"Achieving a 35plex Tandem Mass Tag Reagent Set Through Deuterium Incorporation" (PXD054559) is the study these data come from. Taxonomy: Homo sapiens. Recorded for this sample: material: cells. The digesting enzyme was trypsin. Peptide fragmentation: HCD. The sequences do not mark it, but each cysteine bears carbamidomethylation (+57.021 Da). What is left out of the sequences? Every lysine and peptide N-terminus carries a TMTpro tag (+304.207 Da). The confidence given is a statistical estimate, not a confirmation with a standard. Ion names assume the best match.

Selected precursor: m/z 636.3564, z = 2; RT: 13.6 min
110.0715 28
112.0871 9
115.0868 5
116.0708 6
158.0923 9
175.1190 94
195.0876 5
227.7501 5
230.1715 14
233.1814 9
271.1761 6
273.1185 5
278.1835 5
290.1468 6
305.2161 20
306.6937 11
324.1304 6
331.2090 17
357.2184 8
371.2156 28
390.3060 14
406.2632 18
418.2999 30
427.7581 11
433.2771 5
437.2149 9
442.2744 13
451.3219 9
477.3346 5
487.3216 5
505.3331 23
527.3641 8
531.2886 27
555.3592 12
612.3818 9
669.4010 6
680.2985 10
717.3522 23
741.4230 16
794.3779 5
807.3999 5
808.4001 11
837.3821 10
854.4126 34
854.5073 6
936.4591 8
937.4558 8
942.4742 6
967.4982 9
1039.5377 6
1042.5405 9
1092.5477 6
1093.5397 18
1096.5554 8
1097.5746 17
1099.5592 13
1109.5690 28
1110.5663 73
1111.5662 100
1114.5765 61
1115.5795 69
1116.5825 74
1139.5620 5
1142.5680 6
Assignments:
175.1190: y1 +R
290.1468: y2 +D
531.2886: y4 +LQ
717.3522: y6 +GE
854.4126: y7 +H
418.2999: b1 +L
555.3592: b2 +H
612.3818: b3 +G
741.4230: b4 +E
371.2156: b4++
854.5073: b5 +L
427.7581: b5++
158.0923: y1-NH3
273.1185: y2-NH3
837.3821: y7-NH3
390.3060: a1
527.3641: a2
324.1304: HGE internal
437.2149: HGEL internal
110.0715: H immonium
112.0871: R-NH3 immonium
305.2161: intact tag
Shortlist: {"LHGELQDR": "99%"}
Calculated mass: 1270.6954 Da | Precursor mass error: +2.2 ppm | Share of listed intensity explained: 36% | Bond coverage: 7 of 7 | From protein: Nucleolar RNA helicase 2 (DDX21, Q9NR30) | Measured neutral mass: 1270.698 Da | Order taken from the database: none